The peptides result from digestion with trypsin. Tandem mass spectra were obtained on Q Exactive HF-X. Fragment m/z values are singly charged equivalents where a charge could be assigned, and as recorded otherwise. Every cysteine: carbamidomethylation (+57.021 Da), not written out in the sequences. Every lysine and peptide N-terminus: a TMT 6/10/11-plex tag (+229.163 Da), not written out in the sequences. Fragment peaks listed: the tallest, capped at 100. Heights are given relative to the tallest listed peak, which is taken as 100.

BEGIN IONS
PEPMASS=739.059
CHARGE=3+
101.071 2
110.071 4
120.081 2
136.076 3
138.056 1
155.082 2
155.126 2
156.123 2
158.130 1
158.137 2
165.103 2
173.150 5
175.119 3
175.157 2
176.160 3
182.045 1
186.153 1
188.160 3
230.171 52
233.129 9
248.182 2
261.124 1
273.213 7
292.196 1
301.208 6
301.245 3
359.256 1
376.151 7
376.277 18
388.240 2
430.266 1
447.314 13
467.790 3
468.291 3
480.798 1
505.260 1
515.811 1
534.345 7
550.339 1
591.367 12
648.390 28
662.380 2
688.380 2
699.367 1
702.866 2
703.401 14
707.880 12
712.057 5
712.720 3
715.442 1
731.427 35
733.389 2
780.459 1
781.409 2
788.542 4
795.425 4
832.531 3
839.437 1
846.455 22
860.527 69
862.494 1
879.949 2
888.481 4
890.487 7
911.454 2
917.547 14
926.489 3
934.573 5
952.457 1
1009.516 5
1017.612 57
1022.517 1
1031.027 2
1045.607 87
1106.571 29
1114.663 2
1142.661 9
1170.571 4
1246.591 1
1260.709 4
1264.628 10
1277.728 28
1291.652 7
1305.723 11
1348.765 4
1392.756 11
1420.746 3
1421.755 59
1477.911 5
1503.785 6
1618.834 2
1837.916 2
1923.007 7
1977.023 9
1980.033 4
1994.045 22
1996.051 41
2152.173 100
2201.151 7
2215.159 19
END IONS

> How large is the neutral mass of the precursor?
The calculation (m/z − 1.00728) × 3 returns 2214.155 Da.

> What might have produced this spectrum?
ASKDGQPYDM(+15.99)GGSAK
P(correct): 0.99
Alternative assignments: none in contention

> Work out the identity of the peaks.
376.277: y1, 447.314: y2, 534.345: y3, 591.367: y4, 648.390: y5, 795.425: y6, 1170.571: y9, 301.208: b1, 388.240: b2, 860.527: b4, 917.547: b5, 1045.607: b6, 1142.661: b7, 1305.723: b8, 1420.746: b9, 731.427: y6-CH4SO, 846.455: y7-CH4SO, 1009.516: y8-CH4SO, 1106.571: y9-CH4SO, 1291.652: y11-CH4SO, 1503.785: b10-CH4SO, 911.454: b14-H2O 2+, 273.213: a1, 832.531: a4, 1017.612: a6, 1114.663: a7, 1277.728: a8, 1392.756: a9, 733.389: parent-NH3 3+, 2215.159: parent, 376.151: internal PYD, 101.071: imm. Q, 136.076: imm. Y, 230.171: cleaved tag

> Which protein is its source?
ATP-dependent DNA helicase Q5 (RECQL5, O94762), residues 611 to 625.

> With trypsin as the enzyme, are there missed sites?
1 (after K3).

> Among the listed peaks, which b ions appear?
b1, b2, b4, b5, b6, b7, b8 and b9.

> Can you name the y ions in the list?
y1, y2, y3, y4, y5, y6 and y9.